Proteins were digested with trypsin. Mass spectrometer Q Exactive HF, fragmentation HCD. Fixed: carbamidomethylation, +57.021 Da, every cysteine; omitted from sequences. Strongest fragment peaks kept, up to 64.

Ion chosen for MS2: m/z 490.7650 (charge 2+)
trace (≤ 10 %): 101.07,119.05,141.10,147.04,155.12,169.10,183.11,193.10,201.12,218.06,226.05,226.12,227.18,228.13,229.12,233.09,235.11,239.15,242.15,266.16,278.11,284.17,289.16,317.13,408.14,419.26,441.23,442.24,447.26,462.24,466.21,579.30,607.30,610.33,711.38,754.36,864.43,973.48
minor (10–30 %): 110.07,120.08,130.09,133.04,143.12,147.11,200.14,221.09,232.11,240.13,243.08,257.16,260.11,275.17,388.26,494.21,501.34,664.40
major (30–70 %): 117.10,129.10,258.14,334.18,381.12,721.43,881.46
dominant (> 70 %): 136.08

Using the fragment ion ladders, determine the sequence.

The precursor appears at m/z 490.7650 with charge 2+; its neutral mass is 979.515 Da.

y-ion series, C-terminus onward, starting at 19.018 (water plus a proton):
y1 147.11: +128.09 = K
y2 275.17: +128.06 = Q
y3 388.26: +113.09 = L/I
y4 501.34: +113.08 = L/I
y5 664.40: +163.06 = Y
y6 721.43: +57.03 = G
y7 881.46: +160.03 = C(+57.02)
Final y -> MH+: 99.06 = V

The b ladder begins at 1.007 (a proton) and is read from the N-terminus:
b2 260.11: +259.10 = a gap that fits C(+57.02) + V, or M + Q (order open)
b3 317.13: +57.02 = G

We match the spectrum to VCGYLIQK, calculated mass 979.516 Da. The masses do not tell L from I, so that choice is not read from the ladders.

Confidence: secure
Labelled peaks: 101.07 [immonium Q] | 129.10 [y1-H2O] | 130.09 [y1-NH3] | 133.04 [immonium C(cam)] | 136.08 [immonium Y] | 147.11 [y1] | 193.10 [int GY-CO] | 218.06 [int CG] | 221.09 [int GY] | 227.18 [int LI] | 232.11 [a2] | 242.15 [int IQ] | 257.16 [y2-H2O] | 258.14 [y2-NH3] | 260.11 [b2] | 275.17 [y2] | 317.13 [b3] | 334.18 [int GYL] | 381.12 [int CGY] | 388.26 [y3] | 441.23 [y7++] | 447.26 [int GYLI] | 494.21 [int CGYL] | 501.34 [y4] | 664.40 [y5] | 721.43 [y6] | 864.43 [y7-NH3] | 881.46 [y7]